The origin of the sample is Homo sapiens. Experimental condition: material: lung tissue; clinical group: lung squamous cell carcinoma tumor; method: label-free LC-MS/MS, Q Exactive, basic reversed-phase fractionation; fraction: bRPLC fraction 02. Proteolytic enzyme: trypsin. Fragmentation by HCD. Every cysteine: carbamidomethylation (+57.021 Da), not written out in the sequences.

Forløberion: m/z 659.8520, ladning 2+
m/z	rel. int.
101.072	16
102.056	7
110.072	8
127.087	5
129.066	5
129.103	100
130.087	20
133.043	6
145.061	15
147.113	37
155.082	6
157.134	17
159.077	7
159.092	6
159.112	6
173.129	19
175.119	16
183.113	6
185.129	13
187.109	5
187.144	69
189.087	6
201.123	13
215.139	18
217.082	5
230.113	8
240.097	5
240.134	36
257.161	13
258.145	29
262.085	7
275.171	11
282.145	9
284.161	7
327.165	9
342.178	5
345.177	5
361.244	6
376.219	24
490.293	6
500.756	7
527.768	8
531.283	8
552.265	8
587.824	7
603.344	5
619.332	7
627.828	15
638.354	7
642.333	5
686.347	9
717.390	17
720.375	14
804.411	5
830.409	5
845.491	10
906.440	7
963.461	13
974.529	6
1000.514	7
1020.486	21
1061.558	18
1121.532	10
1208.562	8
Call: [Carbamyl]-TLSEKNNITQK (confidence 99%)
Precursor error: +0.5 ppm
Intensity explained: 48%
Neutral mass: 1317.689 Da
Order taken from the database: none
Fragment ions: immonium Q = 101.072; immonium E = 102.056; y1-H2O = 129.103; y1-NH3 = 130.087; b1 = 145.061; y1 = 147.113; b2-H2O = 240.134; y2-H2O = 257.161; b2 = 258.145; y2 = 275.171; b3-H2O = 327.165; internal NNI = 342.178; b3 = 345.177; y3 = 376.219; y9²⁺ = 531.283; y10²⁺ = 587.824; y5 = 603.344; y6 = 717.390; b7 = 830.409; y7 = 845.491; y8 = 974.529; y9 = 1061.558